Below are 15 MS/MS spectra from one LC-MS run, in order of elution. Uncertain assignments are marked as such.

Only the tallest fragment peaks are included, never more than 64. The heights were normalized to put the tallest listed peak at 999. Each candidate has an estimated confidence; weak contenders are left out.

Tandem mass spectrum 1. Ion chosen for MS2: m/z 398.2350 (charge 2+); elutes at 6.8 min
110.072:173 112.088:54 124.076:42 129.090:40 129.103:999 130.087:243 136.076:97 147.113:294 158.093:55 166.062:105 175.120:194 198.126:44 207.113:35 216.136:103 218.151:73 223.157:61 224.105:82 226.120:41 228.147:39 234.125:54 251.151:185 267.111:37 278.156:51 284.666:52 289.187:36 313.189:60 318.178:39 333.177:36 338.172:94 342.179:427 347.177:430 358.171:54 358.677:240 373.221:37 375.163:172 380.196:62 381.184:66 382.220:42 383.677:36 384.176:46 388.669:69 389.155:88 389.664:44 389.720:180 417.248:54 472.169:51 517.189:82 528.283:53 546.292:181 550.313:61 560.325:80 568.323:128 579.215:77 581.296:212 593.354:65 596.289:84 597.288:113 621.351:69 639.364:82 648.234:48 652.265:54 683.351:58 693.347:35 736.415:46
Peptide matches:
1. RAPGPAAR (90%)
Explained intensity: 14% | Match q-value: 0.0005
Annotated peaks: imm R-17 at 112.088, y(1)-17 at 158.093, y(1) at 175.120, b(2) at 228.147, y(6)^2 at 284.666, b(4) at 382.220, precursor-17^2 at 389.720, b(6) at 550.313, y(6) at 568.323, a(7) at 593.354, b(7) at 621.351, y(7) at 639.364

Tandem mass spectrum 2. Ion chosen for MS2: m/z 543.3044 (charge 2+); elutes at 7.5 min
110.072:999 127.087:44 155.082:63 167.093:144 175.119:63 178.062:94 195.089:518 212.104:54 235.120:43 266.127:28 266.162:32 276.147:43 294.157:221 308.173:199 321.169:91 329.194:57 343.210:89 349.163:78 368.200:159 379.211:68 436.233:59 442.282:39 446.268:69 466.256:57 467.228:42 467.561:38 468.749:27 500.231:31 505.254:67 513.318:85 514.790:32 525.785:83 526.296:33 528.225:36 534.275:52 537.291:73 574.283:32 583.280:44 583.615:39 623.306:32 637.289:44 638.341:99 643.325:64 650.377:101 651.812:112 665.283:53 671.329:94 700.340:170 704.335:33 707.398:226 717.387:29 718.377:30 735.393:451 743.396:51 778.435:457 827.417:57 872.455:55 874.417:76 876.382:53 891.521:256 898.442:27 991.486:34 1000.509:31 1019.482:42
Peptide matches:
1. GHIAGHAVPAR (99%)
Explained intensity: 52% | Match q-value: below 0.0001
Annotated peaks: imm H at 110.072, a(2) at 167.093, y(1) at 175.119, b(2) at 195.089, int. AGH at 266.127, b(3) at 308.173, y(3) at 343.210, b(4) at 379.211, b(5) at 436.233, y(4) at 442.282, y(9)^2 at 446.268, y(5) at 513.318, y(10)^2 at 514.790, y(6) at 650.377, y(7) at 707.398, b(8) at 743.396, y(8) at 778.435, y(9) at 891.521

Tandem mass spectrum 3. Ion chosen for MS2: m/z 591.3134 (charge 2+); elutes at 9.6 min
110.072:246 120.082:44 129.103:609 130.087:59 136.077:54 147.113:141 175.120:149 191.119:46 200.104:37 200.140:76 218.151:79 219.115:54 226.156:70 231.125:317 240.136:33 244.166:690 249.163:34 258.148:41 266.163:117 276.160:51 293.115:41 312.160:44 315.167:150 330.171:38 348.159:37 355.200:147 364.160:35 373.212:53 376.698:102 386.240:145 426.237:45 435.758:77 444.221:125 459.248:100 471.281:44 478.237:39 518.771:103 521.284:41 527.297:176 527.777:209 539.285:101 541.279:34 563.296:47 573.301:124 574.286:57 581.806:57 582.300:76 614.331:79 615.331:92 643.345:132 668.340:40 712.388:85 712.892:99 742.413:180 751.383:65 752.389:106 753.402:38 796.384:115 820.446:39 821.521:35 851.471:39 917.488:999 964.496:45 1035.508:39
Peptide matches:
1. (pyro)-QEAKVEQPAAK (99%)
Explained intensity: 24% | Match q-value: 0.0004
Annotated peaks: y(1)-18 at 129.103, y(1)-17 at 130.087, y(1) at 147.113, y(2)-18 at 200.140, y(2) at 218.151, y(4) at 386.240, y(8)^2 at 435.758, y(9)^2 at 471.281, b(5) at 539.285, y(6) at 643.345, y(7) at 742.413, b(7) at 796.384, b(10) at 1035.508

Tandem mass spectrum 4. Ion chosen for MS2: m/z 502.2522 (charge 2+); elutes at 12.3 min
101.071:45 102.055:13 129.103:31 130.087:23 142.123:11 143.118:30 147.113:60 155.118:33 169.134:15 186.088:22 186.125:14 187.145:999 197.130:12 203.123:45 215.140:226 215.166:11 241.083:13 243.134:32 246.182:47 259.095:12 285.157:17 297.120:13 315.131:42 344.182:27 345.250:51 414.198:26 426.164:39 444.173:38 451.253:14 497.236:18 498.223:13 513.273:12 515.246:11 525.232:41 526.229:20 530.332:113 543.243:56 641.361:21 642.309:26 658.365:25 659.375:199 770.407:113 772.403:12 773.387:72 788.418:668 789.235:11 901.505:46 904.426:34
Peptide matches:
1. VMDYGKYK (90%)
Explained intensity: 8% | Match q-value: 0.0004
Annotated peaks: y(1)-18 at 129.103, y(1)-17 at 130.087, y(1) at 147.113, a(2) at 203.123, y(5) at 658.365, y(6) at 773.387, y(7) at 904.426
Likely co-fragmented peptide: TLEEGQVVK, 2+, precursor 501.78. Ions: b(2) at 215.140, y(2) at 246.182, b(3) at 344.182, y(3) at 345.250, y(5) at 530.332, y(6) at 659.375, y(7) at 788.418, y(8) at 901.505

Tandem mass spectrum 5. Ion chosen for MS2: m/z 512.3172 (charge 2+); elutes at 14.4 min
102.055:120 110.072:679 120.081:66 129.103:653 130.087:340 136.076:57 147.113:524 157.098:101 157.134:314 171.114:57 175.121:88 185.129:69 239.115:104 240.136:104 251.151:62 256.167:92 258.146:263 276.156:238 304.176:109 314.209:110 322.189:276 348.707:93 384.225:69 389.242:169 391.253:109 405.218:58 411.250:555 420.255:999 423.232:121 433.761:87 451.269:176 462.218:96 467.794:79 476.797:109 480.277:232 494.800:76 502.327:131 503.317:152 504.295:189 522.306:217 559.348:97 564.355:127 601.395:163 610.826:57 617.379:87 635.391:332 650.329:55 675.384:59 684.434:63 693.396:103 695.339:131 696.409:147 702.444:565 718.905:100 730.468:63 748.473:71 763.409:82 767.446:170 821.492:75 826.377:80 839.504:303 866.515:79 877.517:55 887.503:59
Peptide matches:
1. ALHTVIIEK (99%)
Explained intensity: 74% | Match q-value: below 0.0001
Annotated peaks: imm E at 102.055, imm H at 110.072, y(1)-18 at 129.103, y(1)-17 at 130.087, y(1) at 147.113, a(2) at 157.134, b(2) at 185.129, int. HT at 239.115, int. LH at 251.151, y(2)-18 at 258.146, y(2) at 276.156, b(3)-18 at 304.176, int. TVI at 314.209, b(3) at 322.189, y(3) at 389.242, y(7)-18^2 at 411.250, y(7)^2 at 420.255, b(4) at 423.232, int. LHTV at 451.269, y(8)-18^2 at 467.794, y(8)^2 at 476.797, y(4) at 502.327, b(5)-18 at 504.295, b(5) at 522.306, y(5) at 601.395, b(6)-18 at 617.379, b(6) at 635.391, y(6)-18 at 684.434, y(6) at 702.444, b(7)-18 at 730.468, b(7) at 748.473, y(7)-18 at 821.492, y(7) at 839.504, b(8) at 877.517
Likely co-fragmented peptide: GVVAHGELLK, 2+, precursor 511.81. Ions: b(2) at 157.098, b(3) at 256.167, y(5) at 559.348, b(7) at 650.329, y(6) at 696.409, b(8) at 763.409, y(7) at 767.446, y(8) at 866.515

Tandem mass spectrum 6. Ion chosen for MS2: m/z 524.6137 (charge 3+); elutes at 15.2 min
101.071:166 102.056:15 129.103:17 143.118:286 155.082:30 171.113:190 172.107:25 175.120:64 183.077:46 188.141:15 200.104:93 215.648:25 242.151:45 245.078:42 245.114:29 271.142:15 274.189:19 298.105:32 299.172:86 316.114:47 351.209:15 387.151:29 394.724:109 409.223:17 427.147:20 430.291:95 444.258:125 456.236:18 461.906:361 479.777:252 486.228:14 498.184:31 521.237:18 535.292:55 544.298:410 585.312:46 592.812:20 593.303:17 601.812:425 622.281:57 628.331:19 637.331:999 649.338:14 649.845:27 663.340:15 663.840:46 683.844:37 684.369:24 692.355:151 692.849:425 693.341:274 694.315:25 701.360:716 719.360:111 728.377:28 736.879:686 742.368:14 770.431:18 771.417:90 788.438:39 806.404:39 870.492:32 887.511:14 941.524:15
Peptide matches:
1. VAQADEAVSVGDRVR (99%)
Explained intensity: 81% | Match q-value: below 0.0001
Annotated peaks: imm Q at 101.071, imm E at 102.056, a(2) at 143.118, b(2) at 171.113, int. AQ-28 at 172.107, y(1) at 175.120, int. AQ at 200.104, y(3)^2 at 215.648, int. DE at 245.078, int. AQA at 271.142, y(2) at 274.189, int. ADE-18 at 298.105, b(3) at 299.172, int. ADE at 316.114, y(6)^2 at 351.209, int. ADEA at 387.151, y(7)^2 at 394.724, y(3) at 430.291, y(8)^2 at 444.258, y(9)^2 at 479.777, y(10)-18^2 at 535.292, y(10)^2 at 544.298, y(5)-17 at 585.312, y(11)-18^2 at 592.812, y(11)-17^2 at 593.303, y(11)^2 at 601.812, y(12)-18^2 at 628.331, y(12)^2 at 637.331, y(13)-18^2 at 692.355, y(13)-17^2 at 692.849, y(13)^2 at 701.360, y(14)^2 at 736.879, y(7)-18 at 770.431, y(7)-17 at 771.417, y(7) at 788.438, y(8) at 887.511, y(9)-17 at 941.524

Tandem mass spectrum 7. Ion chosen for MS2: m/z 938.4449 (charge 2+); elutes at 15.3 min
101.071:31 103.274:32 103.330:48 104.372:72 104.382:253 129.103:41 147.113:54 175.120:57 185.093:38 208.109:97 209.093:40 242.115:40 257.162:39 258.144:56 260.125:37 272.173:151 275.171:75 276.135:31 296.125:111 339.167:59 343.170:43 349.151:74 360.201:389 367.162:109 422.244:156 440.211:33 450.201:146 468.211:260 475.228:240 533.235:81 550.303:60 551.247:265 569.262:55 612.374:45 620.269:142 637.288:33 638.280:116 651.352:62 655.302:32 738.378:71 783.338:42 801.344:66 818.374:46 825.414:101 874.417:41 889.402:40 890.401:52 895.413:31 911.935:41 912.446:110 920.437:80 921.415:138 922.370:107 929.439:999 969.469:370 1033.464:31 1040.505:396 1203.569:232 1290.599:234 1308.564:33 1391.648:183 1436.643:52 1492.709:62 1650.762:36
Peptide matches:
1. QPSATTSYAGSSSTQFQK (99%)
Explained intensity: 63% | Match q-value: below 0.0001
Annotated peaks: a(1) at 101.071, y(1)-18 at 129.103, y(1) at 147.113, int. PS at 185.093, b(2)-18 at 208.109, b(2)-17 at 209.093, int. SAT-18 at 242.115, y(2)-18 at 257.162, y(2)-17 at 258.144, int. SAT at 260.125, y(2) at 275.171, int. QF at 276.135, b(3)-17 at 296.125, b(4)-17 at 367.162, y(3) at 422.244, b(5)-17 at 468.211, y(4) at 550.303, b(6)-17 at 569.262, y(12)-17^2 at 637.288, y(5) at 651.352, b(7)-18 at 655.302, y(6) at 738.378, b(8)-18 at 818.374, y(7) at 825.414, y(17)^2 at 874.417, b(9)-18 at 889.402, b(9)-17 at 890.401, y(8)-17 at 895.413, y(8) at 912.446, precursor-18^2 at 929.439, y(9) at 969.469, b(11)-18 at 1033.464, y(10) at 1040.505, y(11) at 1203.569, y(12) at 1290.599, b(14)-18 at 1308.564, y(13) at 1391.648, b(15)-18 at 1436.643, y(14) at 1492.709, y(16) at 1650.762

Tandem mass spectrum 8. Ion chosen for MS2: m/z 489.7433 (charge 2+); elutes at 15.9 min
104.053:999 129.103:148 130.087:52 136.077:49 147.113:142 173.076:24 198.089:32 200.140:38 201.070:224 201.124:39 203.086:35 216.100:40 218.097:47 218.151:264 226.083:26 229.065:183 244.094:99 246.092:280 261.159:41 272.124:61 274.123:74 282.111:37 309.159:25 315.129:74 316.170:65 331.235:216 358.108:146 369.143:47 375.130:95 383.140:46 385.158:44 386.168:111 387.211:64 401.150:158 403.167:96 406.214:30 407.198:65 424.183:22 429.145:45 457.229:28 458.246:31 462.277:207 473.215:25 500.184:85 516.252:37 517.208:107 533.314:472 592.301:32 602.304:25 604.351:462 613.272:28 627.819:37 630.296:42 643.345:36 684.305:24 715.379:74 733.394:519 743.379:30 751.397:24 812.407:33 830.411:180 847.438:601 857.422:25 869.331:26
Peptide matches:
1. MNEAAMIAK (99%)
Explained intensity: 81% | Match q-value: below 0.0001
Annotated peaks: imm M at 104.053, y(1)-18 at 129.103, y(1)-17 at 130.087, y(1) at 147.113, y(2)-18 at 200.140, y(2)-17 at 201.124, int. AM at 203.086, int. NE-28 at 216.100, a(2) at 218.097, y(2) at 218.151, int. NE-18 at 226.083, b(2)-17 at 229.065, int. NE at 244.094, b(2) at 246.092, int. EAA at 272.124, int. AAM at 274.123, int. NEA at 315.129, int. AMI at 316.170, y(3) at 331.235, b(3)-17 at 358.108, int. NEAA at 386.168, int. AAMI at 387.211, int. EAAM at 403.167, b(4)-17 at 429.145, y(4) at 462.277, b(5)-17 at 500.184, b(5) at 517.208, y(5) at 533.314, y(6) at 604.351, y(7)-18 at 715.379, y(7) at 733.394, y(8)-17 at 830.411, y(8) at 847.438

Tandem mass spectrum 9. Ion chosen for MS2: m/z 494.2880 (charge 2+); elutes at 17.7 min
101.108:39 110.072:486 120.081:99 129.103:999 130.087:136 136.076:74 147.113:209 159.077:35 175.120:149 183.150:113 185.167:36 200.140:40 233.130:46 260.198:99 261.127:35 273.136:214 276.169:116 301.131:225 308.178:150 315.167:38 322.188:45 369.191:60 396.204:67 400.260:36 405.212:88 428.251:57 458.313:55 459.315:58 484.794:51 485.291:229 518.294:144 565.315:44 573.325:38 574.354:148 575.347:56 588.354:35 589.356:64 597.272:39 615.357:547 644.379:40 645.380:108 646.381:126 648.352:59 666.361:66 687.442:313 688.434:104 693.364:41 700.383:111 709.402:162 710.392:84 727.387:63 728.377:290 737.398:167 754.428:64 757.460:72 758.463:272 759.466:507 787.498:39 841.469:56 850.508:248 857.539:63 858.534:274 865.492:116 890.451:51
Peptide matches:
1. HYLGSGLIK (99%)
Explained intensity: 43% | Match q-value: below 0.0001
Annotated peaks: imm K at 101.108, imm H at 110.072, y(1)-18 at 129.103, y(1)-17 at 130.087, imm Y at 136.076, y(1) at 147.113, y(2) at 260.198, a(2) at 273.136, b(2) at 301.131, int. LGSG at 315.167, b(3)-18 at 396.204, y(6) at 574.354, y(7) at 687.442, a(7) at 700.383, b(7) at 728.377, b(8) at 841.469, y(8) at 850.508

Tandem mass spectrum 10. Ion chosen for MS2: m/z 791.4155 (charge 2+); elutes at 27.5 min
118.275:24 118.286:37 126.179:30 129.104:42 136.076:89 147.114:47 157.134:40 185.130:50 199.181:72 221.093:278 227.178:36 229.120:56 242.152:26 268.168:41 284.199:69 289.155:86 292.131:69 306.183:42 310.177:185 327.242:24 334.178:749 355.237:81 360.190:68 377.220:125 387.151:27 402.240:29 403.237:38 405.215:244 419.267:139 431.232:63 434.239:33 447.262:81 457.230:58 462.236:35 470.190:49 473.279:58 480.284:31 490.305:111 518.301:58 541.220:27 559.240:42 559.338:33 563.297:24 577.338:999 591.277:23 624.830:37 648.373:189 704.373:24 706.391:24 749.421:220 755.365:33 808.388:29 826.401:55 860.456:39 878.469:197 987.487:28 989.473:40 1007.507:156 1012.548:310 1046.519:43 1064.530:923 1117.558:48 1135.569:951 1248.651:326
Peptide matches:
1. YGIIAGEETAPGIYK (99%)
Explained intensity: 79% | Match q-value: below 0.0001
Annotated peaks: y(1)-18 at 129.104, imm Y at 136.076, y(1) at 147.114, int. IA-28 at 157.134, int. IA at 185.130, int. II-28 at 199.181, b(2) at 221.093, int. II at 227.178, int. IAG at 242.152, int. PGI at 268.168, int. GII at 284.199, a(3) at 306.183, y(2) at 310.177, b(3) at 334.178, int. GIIA at 355.237, int. AGEE at 387.151, a(4) at 419.267, int. PGIY at 431.232, b(4) at 447.262, y(4) at 480.284, a(5) at 490.305, b(5) at 518.301, y(5) at 577.338, y(12)^2 at 624.830, y(6) at 648.373, y(7) at 749.421, y(8)-18 at 860.456, y(8) at 878.469, b(10)-18 at 987.487, y(9) at 1007.507, y(10)-18 at 1046.519, y(10) at 1064.530, y(11)-18 at 1117.558, y(11) at 1135.569, y(12) at 1248.651

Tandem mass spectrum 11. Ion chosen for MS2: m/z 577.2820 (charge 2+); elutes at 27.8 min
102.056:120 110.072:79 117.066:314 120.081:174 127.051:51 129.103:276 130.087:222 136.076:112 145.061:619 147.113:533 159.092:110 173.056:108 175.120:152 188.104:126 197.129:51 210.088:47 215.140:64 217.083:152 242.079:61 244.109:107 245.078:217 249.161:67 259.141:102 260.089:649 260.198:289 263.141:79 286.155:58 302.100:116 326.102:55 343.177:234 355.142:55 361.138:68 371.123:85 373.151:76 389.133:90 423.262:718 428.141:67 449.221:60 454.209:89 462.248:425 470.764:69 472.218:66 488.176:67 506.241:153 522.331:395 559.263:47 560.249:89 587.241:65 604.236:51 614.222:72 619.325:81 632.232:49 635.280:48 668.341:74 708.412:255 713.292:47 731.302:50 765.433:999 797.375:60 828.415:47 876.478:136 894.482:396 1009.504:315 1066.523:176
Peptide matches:
1. SGDEGWVYIK (99%)
Explained intensity: 80% | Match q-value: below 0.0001
Annotated peaks: imm E at 102.056, a(2) at 117.066, b(2)-18 at 127.051, y(1)-18 at 129.103, y(1)-17 at 130.087, imm Y at 136.076, b(2) at 145.061, y(1) at 147.113, imm W at 159.092, int. GD at 173.056, int. DE-28 at 217.083, b(3)-18 at 242.079, int. GW at 244.109, int. DE at 245.078, b(3) at 260.089, y(2) at 260.198, int. VY at 263.141, int. WV at 286.155, int. GDE at 302.100, int. GWV at 343.177, int. EGW-18 at 355.142, a(4) at 361.138, b(4)-18 at 371.123, int. EGW at 373.151, b(4) at 389.133, y(3) at 423.262, b(5)-18 at 428.141, int. WVY at 449.221, int. EGWV at 472.218, int. DEGW at 488.176, int. GWVY at 506.241, y(4) at 522.331, a(6) at 604.236, b(6)-18 at 614.222, b(6) at 632.232, y(5) at 708.412, b(7)-18 at 713.292, b(7) at 731.302, y(6) at 765.433, y(7) at 894.482, y(8) at 1009.504, y(9) at 1066.523

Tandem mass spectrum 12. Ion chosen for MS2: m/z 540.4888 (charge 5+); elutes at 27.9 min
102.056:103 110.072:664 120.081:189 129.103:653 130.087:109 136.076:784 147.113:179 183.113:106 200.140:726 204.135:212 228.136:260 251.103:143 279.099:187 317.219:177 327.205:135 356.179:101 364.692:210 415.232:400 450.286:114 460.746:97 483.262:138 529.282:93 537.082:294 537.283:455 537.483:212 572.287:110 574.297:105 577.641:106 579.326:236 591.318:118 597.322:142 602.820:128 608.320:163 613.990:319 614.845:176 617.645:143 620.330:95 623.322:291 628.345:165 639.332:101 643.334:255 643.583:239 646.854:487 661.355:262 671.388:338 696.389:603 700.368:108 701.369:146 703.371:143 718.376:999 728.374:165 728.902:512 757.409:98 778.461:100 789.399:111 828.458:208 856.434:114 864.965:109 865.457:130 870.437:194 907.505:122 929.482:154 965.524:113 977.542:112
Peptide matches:
1. KYDLAHIESGAIFREHIGGGTELGK (99%)
Explained intensity: 48% | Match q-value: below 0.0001
Annotated peaks: imm E at 102.056, imm H at 110.072, imm F at 120.081, y(1)-18 at 129.103, y(1)-17 at 130.087, imm Y at 136.076, y(1) at 147.113, y(2) at 204.135, int. IGG at 228.136, y(3) at 317.219, b(6)-17^2 at 356.179, b(6)^2 at 364.692, precursor-17^5 at 537.082, precursor-17^5+i at 537.283, precursor-17^5+2i at 537.483, b(15)^3 at 577.641, b(5) at 591.318, b(16)^3 at 623.322, y(7) at 661.355, y(8)-18 at 700.368, y(20)^3 at 703.371, y(8) at 718.376, b(6) at 728.374, y(14)^2 at 757.409, y(17)^2 at 864.965, y(18)^2 at 929.482

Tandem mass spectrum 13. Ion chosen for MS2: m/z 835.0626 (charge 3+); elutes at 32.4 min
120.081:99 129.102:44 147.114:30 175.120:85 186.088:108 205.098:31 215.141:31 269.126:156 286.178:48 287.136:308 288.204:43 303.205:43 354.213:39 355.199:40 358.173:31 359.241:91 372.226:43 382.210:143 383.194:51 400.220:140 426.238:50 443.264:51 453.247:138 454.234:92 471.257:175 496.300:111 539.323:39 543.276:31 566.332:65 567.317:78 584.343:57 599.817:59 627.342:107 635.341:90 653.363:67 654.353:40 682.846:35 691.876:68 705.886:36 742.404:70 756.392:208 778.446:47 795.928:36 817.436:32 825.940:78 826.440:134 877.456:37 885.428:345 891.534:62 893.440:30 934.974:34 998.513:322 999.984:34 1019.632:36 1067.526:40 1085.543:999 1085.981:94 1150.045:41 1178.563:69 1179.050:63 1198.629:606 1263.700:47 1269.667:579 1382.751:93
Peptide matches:
1. FGEGDEDYLIRISDTGSSADSIR (90%)
Explained intensity: 8% | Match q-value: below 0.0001
Annotated peaks: imm F at 120.081, y(1) at 175.120, b(2) at 205.098, y(2) at 288.204, y(13)^2 at 682.846, y(15)^2 at 795.928, y(16)^2 at 877.456, y(9) at 893.440, y(17)^2 at 934.974, y(21)^2 at 1150.045, y(22)^2 at 1178.563
Likely co-fragmented peptide: ANTLALSLEEMHAIR, 2+, precursor 834.94. Ions: b(2) at 186.088, b(3) at 287.136, y(3) at 359.241, b(4) at 400.220, b(5) at 471.257, y(4) at 496.300, b(6) at 584.343, y(5) at 627.342, y(7) at 885.428, y(8) at 998.513, y(9) at 1085.543, y(10) at 1198.629, y(11) at 1269.667, y(12) at 1382.751

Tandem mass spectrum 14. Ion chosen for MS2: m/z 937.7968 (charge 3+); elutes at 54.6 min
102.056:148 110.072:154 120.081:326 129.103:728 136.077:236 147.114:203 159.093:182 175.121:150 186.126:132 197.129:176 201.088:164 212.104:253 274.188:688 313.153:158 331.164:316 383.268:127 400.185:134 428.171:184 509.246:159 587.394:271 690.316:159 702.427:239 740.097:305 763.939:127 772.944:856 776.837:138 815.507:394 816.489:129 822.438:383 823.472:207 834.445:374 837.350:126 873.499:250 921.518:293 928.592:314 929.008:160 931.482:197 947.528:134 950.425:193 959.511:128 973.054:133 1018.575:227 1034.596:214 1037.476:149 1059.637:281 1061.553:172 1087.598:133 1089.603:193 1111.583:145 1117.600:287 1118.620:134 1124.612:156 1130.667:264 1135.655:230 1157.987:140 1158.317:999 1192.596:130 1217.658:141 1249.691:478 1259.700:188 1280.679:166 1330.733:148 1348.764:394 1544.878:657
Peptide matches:
1. SPDGAYVM(ox)ISWEEAEAMLLDGLKAAK (99%)
Explained intensity: 31% | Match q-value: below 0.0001
Annotated peaks: imm E at 102.056, y(1)-18 at 129.103, imm Y at 136.077, y(1) at 147.114, imm W at 159.093, a(5) at 400.185, b(5) at 428.171, y(6) at 587.394, b(7) at 690.316, y(7) at 702.427, y(8) at 815.507, b(8) at 837.350, y(9) at 928.592, y(17)^2 at 931.482, b(9) at 950.425, b(10) at 1037.476, y(10) at 1059.637, y(19)^2 at 1061.553, y(11) at 1130.667, y(21)^2 at 1192.596, y(12) at 1259.700, y(13) at 1330.733

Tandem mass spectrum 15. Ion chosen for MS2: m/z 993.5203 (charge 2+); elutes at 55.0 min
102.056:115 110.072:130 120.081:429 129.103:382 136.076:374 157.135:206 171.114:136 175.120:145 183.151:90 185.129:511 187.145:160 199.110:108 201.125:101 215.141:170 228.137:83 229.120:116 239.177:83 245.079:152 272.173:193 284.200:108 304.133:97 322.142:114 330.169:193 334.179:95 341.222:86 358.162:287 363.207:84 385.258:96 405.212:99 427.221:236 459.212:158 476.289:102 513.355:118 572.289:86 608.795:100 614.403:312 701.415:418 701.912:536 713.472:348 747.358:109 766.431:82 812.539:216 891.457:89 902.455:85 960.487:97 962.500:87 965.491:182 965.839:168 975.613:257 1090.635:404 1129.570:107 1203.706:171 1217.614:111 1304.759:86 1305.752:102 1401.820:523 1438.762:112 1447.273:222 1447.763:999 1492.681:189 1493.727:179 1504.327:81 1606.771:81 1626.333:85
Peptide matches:
1. DLEKYLEEFDTLIVMK (40%)
Annotated peaks: imm E at 102.056, imm F at 120.081, y(1)-18 at 129.103, imm Y at 136.076, a(2) at 201.125, b(2) at 229.120, a(3) at 330.169, b(3) at 358.162, b(7) at 891.457
Likely co-fragmented peptide: LAVGYTLDEIPNDITRETMASFEPTIDYVVTKIPR, 4+, precursor 992.77. Ions: y(1) at 175.120, b(2) at 185.129, y(2) at 272.173, y(3) at 385.258, y(4) at 513.355, y(7) at 812.539, y(10) at 1203.706, y(11) at 1304.759

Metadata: Species listed for the study: Nitratidesulfovibrio vulgaris str. Hildenborough and Methanococcus maripaludis S2. The study examines how membrane proteins change when the methanogenic archaeon Methanococcus maripaludis grows in syntrophic coculture with the bacterium Desulfovibrio vulgaris. Monocultures of each partner and cocultures were grown anaerobically in CCMA medium to stationary phase, in 5 biological replicates each, and analysed by label-free proteomics. Digestion protease: trypsin. Instrument and fragmentation method: Orbitrap Exploris 480, HCD.